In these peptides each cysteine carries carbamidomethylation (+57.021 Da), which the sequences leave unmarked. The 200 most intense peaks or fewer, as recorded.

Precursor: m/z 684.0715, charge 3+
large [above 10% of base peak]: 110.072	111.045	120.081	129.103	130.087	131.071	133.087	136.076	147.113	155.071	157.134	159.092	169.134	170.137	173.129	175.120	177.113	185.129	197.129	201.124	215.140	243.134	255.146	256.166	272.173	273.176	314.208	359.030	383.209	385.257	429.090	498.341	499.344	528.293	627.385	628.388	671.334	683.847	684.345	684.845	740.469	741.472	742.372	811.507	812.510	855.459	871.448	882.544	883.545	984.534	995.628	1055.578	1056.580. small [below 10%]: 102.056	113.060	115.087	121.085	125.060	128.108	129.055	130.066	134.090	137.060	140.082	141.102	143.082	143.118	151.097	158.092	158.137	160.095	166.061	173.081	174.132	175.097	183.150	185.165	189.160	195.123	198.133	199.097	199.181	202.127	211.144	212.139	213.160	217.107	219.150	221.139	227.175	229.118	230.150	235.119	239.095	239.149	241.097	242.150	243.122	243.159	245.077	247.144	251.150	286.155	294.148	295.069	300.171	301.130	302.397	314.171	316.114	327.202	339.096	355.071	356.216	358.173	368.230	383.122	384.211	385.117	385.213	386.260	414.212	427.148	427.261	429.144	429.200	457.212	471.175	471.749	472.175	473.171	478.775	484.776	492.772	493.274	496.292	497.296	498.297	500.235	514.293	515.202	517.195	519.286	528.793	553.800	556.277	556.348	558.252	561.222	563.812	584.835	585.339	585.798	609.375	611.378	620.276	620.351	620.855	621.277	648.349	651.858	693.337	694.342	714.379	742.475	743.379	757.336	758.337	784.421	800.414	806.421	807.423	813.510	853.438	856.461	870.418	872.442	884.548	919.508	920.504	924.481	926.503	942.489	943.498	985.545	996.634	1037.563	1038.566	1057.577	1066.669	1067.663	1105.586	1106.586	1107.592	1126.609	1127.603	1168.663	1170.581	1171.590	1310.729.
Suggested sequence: SLLK[GG]DEALAIAALELLPR 99%
PTMs: a diglycine remnant of ubiquitin on K4; Elemental formula: C92H160N24O28; Monoisotopic mass: 2049.1834 Da; Error: +4.5 ppm; Backbone bonds with an ion: 15 of 17; Source protein: Melanoma antigen preferentially expressed in tumors (PRAME, P78395); Location: 33-50; Organism: Homo sapiens; Observed mass: 2049.193 Da; Specificity: one end was not made by the enzyme; Order not shown by the fragments: S1-L2, D5-E6
Ions assigned: 102.056 -> immonium E; 115.087 -> internal-AA-CO; 143.082 -> internal-AA; 157.134 -> internal-AL-CO; 158.092 -> y1-NH3; 158.137 -> internal-AL-CO isotope; 173.129 -> a2; 174.132 -> a2 isotope; 175.120 -> y1; 183.150 -> internal-LP-CO; 185.129 -> internal-AL; 199.181 -> internal-LL-CO; 201.124 -> b2; 202.127 -> b2 isotope; 211.144 -> internal-LP; 215.140 -> internal-LE-CO; 227.175 -> internal-LL; 243.134 -> internal-LE; 245.077 -> internal-DE; 255.146 -> y2-NH3; 256.166 -> internal-ALA; 272.173 -> y2; 273.176 -> y2 isotope; 314.171 -> internal-EAL; 314.208 -> b3; 316.114 -> internal-DEA; 327.202 -> internal-AIAA; 358.173 -> internal-K[GG]D; 368.230 -> y3-NH3; 385.257 -> y3; 386.260 -> y3 isotope; 429.200 -> internal-DEAL; 492.772 -> b8 2+; 493.274 -> b8 2+ isotope; 498.341 -> y4; 499.344 -> y4 isotope; 519.286 -> b9-H2O 2+; 528.293 -> b9 2+; 528.793 -> b9 2+ isotope; 556.348 -> b4; 558.252 -> internal-K[GG]DEA; 584.835 -> b10 2+; 585.339 -> b10 2+ isotope; 609.375 -> y5-H2O; 620.351 -> b11 2+; 620.855 -> b11 2+ isotope; 627.385 -> y5; 628.388 -> y5 isotope; 740.469 -> y6; 741.472 -> y6 isotope; 742.475 -> y6 2nd isotope; 800.414 -> b6; 811.507 -> y7; 812.510 -> y7 isotope; 813.510 -> y7 2nd isotope; 853.438 -> b7-H2O; 871.448 -> b7; 882.544 -> y8; 883.545 -> y8 isotope; 884.548 -> y8 2nd isotope; 984.534 -> b8; 985.545 -> b8 isotope; 995.628 -> y9; 996.634 -> y9 isotope; 1037.563 -> b9-H2O; 1038.566 -> b9-H2O isotope; 1055.578 -> b9; 1056.580 -> b9 isotope; 1057.577 -> b9 2nd isotope; 1066.669 -> y10; 1067.663 -> y10 isotope; 1168.663 -> b10; 1310.729 -> b12

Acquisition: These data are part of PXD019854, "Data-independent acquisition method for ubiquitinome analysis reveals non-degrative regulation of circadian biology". Organism: Homo sapiens. Experimental condition: strain: U2OS; material: cells; treatment: MG132 (proteasome inhibitor); dose: 10 µM; time: 4 h; medium: DMEM with 10% fetal bovine serum; extract: diGly (K-ε-GG) antibody enrichment; fraction: pool P1. Protease for the digest: trypsin. The mass spectrometer used was Q Exactive, with HCD as the fragmentation method.